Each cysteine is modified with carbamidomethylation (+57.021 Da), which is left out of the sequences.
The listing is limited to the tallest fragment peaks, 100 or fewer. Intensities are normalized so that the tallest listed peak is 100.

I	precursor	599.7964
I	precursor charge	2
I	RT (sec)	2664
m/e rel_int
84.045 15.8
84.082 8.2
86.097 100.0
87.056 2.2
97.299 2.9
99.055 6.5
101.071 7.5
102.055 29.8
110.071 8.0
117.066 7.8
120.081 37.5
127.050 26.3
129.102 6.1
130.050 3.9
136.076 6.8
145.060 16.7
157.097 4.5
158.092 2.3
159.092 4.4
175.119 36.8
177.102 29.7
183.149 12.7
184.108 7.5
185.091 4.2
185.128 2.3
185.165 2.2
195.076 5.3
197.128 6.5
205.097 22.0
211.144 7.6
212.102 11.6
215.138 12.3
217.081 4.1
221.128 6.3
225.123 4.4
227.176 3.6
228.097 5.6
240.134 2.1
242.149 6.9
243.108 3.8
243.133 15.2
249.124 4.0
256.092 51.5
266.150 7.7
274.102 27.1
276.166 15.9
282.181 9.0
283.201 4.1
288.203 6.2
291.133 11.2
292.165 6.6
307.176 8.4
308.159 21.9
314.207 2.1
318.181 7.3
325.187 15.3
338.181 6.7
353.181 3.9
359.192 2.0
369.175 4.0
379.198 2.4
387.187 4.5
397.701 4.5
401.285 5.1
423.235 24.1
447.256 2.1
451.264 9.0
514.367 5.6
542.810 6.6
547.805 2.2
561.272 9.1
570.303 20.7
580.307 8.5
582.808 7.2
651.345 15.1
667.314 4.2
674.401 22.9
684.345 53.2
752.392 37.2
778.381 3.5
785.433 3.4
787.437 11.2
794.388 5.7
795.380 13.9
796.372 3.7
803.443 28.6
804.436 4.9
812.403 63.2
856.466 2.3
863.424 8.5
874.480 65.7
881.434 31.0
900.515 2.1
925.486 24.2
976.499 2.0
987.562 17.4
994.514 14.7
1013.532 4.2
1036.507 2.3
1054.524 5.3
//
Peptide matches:
1. GSELQNFFTR (high)
Mods: none
Monoisotopic mass: 1197.5778 Da
Mass error: +0.3 ppm
Explained intensity: 52%
Bonds covered: 8 of 9
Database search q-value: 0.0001
Protein: Putative ATP-binding cassette sub-family E member 1 (TGGT1_216790, A0A125YMA0)
Position in protein: 160-169
Neutral mass: 1197.578 Da
Residues whose order the peaks leave open: G1-S2
Fragment matches:
86.10	immonium L/I
812.40	y6
684.35	y5
256.09	b3-H2O
120.08	immonium F
175.12	y1
102.06	immonium E
274.10	b3
127.05	b2-H2O
925.49	y7
423.24	y3
570.30	y4
145.06	b2
276.17	y2
84.05	immonium E-H2O
243.13	internal EL
795.38	y6-NH3
215.14	internal EL-CO
117.07	a2
101.07	immonium Q
242.15	internal LQ
221.13	internal FT-CO
794.39	y6-H2O
1054.52	y8
387.19	b4
397.70	y6-H2O^2+
225.12	internal EL-H2O
667.31	y5-NH3
217.08	internal SE
369.18	b4-H2O
249.12	internal FT
243.11	internal QN
158.09	y1-NH3
87.06	immonium N
359.19	a4
Apparently also in the isolation window: GFLETAELYR (2+, m/z 599.81): b2 205.10, b3 318.18, y2 338.18, y3 451.26, y4 580.31, y5 651.35, y6 752.39, y7 881.43, y8 994.51

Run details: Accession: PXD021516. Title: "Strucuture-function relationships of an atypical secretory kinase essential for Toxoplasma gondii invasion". Source organism: Toxoplasma gondii GT1. The proteins were cleaved with trypsin. Instrument of acquisition: Q Exactive Plus.